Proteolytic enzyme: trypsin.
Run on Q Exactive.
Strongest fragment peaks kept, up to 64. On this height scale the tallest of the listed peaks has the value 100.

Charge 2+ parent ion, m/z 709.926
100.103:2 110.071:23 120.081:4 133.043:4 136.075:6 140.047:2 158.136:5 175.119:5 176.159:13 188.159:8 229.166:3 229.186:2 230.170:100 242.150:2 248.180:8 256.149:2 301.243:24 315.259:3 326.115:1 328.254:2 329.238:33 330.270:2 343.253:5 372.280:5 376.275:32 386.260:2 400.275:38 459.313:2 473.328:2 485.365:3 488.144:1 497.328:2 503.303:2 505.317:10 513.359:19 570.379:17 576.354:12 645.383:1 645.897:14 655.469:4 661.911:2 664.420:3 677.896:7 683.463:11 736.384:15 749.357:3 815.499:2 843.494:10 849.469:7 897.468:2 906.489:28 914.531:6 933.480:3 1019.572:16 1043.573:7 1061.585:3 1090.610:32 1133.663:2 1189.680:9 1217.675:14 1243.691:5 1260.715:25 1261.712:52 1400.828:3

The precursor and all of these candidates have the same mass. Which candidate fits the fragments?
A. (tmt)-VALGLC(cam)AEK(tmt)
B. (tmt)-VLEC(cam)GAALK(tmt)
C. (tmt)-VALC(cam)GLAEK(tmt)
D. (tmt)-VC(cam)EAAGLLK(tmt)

A - (tmt)-VALGLC(cam)AEK(tmt). b and y ions with a match: 16 for A, 4 for B, 12 for C and 4 for D.

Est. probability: 99%
Labelled peaks: y1 = 376.275; y2 = 505.317; y3 = 576.354; y4 = 736.384; y5 = 849.469; y6 = 906.489; y7 = 1019.572; y8 = 1090.610; b1 = 329.238; b2 = 400.275; b3 = 513.359; b4 = 570.379; b5 = 683.463; b6 = 843.494; b7 = 914.531; b8 = 1043.573; a1 = 301.243; a2 = 372.280; a3 = 485.365; a5 = 655.469; a6 = 815.499; internal ALG = 242.150; imm(C(cam)) = 133.043; tag ion = 230.170